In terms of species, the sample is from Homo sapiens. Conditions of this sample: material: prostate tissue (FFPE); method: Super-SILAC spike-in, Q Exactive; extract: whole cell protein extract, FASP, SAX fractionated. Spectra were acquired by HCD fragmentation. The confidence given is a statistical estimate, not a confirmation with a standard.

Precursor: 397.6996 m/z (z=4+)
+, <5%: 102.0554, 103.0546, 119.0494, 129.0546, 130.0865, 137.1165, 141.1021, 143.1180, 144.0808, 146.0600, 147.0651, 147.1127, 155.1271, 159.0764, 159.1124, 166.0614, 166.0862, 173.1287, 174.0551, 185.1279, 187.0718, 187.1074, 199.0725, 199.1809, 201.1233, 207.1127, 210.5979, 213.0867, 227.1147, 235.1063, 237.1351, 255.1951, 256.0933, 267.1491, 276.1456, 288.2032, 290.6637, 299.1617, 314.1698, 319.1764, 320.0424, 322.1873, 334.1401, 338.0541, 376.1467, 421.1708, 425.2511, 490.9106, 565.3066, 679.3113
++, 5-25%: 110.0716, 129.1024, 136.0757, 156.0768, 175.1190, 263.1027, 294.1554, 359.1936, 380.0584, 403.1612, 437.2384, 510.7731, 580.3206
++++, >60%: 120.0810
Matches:
#1 FDASFFGVHPKQAH (confidence 99%)
Chemical formula: C75H102N20O19
Theoretical neutral mass: 1586.7630 Da
Source protein: Fatty acid synthase (FASN, P49327)
Protein positions: 60-73
Protein's organism: Homo sapiens
Neutral mass: 1586.769 Da
Peak annotations: Imm-H 110.07 | Imm-F 120.08 | y1 156.08 | int(AS) 159.08 | int(DA) 187.07 | y2 227.11 | a2 235.11 | int(VH) 237.14 | b2 263.10 | y5²⁺ 290.66 | int(GVH) 294.16 | b3 334.14 | y6²⁺ 359.19 | b4-H2O 403.16 | b4 421.17 | int(PKQA) 425.25 | y8²⁺ 437.24 | y9²⁺ 510.77 | y5 580.32